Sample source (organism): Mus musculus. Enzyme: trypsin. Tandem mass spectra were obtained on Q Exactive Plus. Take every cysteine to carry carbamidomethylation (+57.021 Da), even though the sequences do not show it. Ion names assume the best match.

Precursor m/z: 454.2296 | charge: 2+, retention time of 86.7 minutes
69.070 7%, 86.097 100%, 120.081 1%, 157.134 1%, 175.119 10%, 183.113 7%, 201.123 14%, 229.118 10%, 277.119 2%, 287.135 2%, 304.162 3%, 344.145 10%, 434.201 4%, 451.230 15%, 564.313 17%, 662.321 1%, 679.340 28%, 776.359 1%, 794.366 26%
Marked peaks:
y_1 +R 175.12
y_2 +E 304.16
y_3 +F 451.23
y_4 +I 564.31
y_5 +D 679.34
y_6 +D 794.37
b_2 +ID 229.12
b_3 +D 344.15
y_2-NH3 287.14
y_3-NH3 434.20
y_6-H2O 776.36
a_2 201.12
FE internal 277.12
imm L/I 86.10
imm F 120.08
ID: IDDIFER (prob. 0.98)
Modified residues: none
Chemical formula: C40H62N10O14
Share of listed intensity explained: 94%
Stretches of unproven order: none